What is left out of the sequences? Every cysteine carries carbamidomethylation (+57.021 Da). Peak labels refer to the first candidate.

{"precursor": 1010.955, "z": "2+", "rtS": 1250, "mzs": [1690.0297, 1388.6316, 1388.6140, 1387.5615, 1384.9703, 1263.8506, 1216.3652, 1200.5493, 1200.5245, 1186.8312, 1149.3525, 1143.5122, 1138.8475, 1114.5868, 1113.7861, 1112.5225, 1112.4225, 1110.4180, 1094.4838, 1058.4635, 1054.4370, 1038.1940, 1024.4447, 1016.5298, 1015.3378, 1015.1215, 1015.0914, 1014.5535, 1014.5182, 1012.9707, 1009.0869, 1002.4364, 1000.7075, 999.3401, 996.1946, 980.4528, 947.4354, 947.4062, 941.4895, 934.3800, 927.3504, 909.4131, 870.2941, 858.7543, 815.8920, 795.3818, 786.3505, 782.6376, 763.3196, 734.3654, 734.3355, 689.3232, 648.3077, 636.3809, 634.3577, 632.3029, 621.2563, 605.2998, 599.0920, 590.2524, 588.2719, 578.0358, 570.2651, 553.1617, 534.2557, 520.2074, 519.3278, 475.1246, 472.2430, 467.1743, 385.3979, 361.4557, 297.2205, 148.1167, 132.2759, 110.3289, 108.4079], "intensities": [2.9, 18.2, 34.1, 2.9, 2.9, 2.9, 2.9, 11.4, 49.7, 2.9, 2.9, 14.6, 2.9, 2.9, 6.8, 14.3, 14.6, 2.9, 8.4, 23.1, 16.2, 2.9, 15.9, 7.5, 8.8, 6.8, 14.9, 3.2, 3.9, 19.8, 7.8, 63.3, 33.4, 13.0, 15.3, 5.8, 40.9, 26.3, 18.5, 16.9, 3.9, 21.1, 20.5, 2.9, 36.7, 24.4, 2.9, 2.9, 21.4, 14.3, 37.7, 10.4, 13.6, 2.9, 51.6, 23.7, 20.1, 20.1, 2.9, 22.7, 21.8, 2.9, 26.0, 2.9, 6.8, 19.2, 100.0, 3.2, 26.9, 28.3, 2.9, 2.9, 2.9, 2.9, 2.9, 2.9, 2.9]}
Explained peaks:
mz,ion
519.3278,y_4
634.3577,y_5 +D
909.4131,y_7 +DC
980.4528,y_8 +A
1143.5122,y_9 +Y
1200.5245,y_10 +G
1388.6140,y_12 +TS
734.3355,b_7
1387.5615,b_13
1094.4838,b_11-H2O
1002.4364,parent-NH3++
Proposed peptides: {"GAFDLETSGYADCDPFKK": 0.90}
Modified residues: only the fixed ones
Theoretical neutral mass: 2019.8884 Da
Share of listed intensity explained: 33%
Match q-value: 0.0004
Source protein: Pst1 protein (DAPK24_026430, A0AAV5R3F3)
Residues: 332-349
Order not fixed by the main ion series: G1-E6, D12-C13, P15-K18

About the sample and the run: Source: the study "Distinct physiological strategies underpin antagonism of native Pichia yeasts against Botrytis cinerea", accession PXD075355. Species in the dataset: Pichia kudriavzevii and Pichia kluyveri. Experimental condition: material: cells from culture; treatment: mono-culture. The protease here was trypsin. Note that the instrument was timsTOF Pro.